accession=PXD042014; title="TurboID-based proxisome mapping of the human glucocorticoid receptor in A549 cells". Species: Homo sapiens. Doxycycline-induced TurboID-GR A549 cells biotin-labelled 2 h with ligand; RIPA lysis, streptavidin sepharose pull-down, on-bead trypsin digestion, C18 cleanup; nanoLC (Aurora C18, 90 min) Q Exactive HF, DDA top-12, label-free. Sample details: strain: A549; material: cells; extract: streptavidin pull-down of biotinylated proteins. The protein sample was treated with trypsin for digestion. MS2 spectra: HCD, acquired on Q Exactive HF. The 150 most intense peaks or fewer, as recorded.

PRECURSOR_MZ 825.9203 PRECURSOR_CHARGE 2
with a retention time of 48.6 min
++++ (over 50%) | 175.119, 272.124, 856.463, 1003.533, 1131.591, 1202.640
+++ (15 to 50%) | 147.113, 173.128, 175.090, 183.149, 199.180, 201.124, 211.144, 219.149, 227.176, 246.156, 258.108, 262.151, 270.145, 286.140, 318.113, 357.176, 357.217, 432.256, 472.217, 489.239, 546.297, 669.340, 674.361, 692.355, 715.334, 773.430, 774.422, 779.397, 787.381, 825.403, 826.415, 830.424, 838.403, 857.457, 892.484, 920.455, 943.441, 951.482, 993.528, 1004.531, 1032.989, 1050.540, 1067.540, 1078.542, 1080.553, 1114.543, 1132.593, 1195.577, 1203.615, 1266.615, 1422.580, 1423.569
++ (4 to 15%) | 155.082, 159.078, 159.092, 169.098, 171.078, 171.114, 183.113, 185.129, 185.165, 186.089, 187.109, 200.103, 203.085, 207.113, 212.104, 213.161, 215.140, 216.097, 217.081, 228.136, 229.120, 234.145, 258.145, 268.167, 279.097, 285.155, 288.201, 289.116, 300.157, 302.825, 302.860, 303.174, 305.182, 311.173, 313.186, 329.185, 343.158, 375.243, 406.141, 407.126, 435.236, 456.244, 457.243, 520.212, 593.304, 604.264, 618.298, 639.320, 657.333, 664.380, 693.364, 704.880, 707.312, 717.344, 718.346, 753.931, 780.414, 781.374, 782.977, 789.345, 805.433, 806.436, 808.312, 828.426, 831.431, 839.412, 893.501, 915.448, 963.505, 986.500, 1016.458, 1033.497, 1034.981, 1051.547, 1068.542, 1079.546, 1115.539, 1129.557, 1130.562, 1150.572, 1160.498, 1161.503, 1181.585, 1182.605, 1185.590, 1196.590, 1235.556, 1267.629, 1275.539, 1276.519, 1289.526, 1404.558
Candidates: {"VGDLAQFM(ox)VQNGLSR": "99%"}
Theoretical neutral mass: 1649.8195 Da | Precursor error: +3.9 ppm | Intensity explained: 32% | Cleavages seen: 11 of 14 | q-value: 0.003 | Source protein: Pyruvate carboxylase, mitochondrial (PC, P11498) | Peptide ends: one end was not made by the enzyme | Order taken from the database: V1-D3, G12-L13
Peak assignments:
y1	175.12
y2	262.15
y4	432.26
y5	546.30
y6	674.36
y7	773.43
y8	920.46
y9	1067.54
y10	1195.58
y11	1266.62
b3	272.12
b5	456.24
y3-18	357.22
y6-17	657.33
y8-64	856.46
y9-64	1003.53
y10-64	1131.59
internal GLS	258.15
internal NGL	285.16
internal GDL	286.14
internal DLA	300.16
internal LAQ	313.19
internal GDLA	357.18
y9-64+i	1004.53
y9+i	1068.54
y10-64+i	1132.59
y10+i	1196.59
y11+i	1267.63